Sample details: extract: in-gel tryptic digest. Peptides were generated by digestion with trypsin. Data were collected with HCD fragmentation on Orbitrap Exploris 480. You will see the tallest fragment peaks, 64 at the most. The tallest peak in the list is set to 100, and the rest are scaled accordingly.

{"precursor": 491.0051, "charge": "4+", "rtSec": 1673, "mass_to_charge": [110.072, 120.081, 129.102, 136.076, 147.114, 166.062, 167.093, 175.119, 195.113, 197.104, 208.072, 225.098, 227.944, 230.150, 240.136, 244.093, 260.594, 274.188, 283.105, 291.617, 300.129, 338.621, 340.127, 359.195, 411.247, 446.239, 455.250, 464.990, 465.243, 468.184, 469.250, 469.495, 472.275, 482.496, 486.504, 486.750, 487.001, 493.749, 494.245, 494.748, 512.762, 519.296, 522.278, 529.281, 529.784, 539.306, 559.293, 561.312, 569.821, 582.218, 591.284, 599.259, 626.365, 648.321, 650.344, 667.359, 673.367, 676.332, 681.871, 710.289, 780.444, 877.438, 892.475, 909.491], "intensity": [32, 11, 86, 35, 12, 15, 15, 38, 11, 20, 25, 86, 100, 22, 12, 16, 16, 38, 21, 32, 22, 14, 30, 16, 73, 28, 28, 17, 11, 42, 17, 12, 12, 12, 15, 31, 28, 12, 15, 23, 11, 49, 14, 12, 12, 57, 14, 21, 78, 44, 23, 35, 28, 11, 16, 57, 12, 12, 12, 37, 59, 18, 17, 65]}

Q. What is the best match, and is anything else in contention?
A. SHDQNQLTKELQQHVR
Certainty: 0.99
Next best: none

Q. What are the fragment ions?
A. 175.119: y1 +R | 274.188: y2 +V | 411.247: y3 +H | 539.306: y4 +Q | 667.359: y5 +Q | 780.444: y6 +L | 909.491: y7 +E | 455.250: y7(2+) | 519.296: y8(2+) +K | 569.821: y9(2+) +T | 626.365: y10(2+) +L | 469.250: y15(4+) | 225.098: b2 +SH | 340.127: b3 +D | 468.184: b4 +Q | 291.617: b5(2+) +N | 710.289: b6 +Q | 591.284: b10(2+) | 522.278: y4-NH3 | 650.344: y5-NH3 | 561.312: y9-NH3(2+) | 283.105: b5-NH3(2+) | 197.104: a2 | 486.504: p-H2O(4+) | 486.750: p-NH3(4+) | 230.150: int TK | 244.093: int DQ | 359.195: int TKE | 472.275: int LTKE | 110.072: H immonium | 487.001: p-NH3(4+) 13C